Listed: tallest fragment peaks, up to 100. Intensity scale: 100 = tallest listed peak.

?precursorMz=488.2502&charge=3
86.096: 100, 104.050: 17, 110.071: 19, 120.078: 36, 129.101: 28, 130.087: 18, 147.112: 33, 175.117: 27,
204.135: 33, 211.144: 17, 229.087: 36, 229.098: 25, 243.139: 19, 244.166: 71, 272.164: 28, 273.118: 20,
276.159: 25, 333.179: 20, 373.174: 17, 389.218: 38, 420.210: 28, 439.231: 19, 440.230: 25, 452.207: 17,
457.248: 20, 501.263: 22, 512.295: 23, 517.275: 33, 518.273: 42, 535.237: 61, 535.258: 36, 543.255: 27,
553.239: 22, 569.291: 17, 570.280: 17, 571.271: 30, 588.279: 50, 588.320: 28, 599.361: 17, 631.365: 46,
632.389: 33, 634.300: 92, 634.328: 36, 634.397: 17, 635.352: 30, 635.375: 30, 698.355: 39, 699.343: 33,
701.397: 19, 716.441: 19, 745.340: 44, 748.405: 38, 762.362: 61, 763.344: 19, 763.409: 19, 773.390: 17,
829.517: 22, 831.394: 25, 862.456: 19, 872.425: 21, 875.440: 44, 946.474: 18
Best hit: MSNALAIQVDSEGK
Estimated probability: 0.90
Modifications: none
Calculated mass: 1461.7133 Da
Mass error: +10.5 ppm
Intensity explained: 37%
Backbone bonds with an ion: 9 of 13
From protein: SNW domain-containing protein 1 (SNW1, Q13573)
Protein positions: 82-95
Taxon: Homo sapiens
Explained peaks:
imm L/I: 86.096
imm M: 104.050
y1-H2O: 129.101
y1-NH3: 130.087
y1: 147.112
y2: 204.135
SNA internal: 273.118
y3: 333.179
y7-NH3²⁺: 373.174
y4: 420.210
y5: 535.237
b6-H2O: 570.280
b6: 588.279
y6: 634.300
y7-NH3: 745.340
y7: 762.362
y8: 875.440
y9: 946.474

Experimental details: Material from Homo sapiens was analysed. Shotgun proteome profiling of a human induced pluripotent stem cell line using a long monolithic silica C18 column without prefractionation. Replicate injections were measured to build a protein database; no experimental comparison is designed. Sample conditions: material: induced pluripotent stem cells; strain: 32R1-P32. The protein sample was treated with trypsin for digestion. Instrument for these spectra: TripleTOF 5600.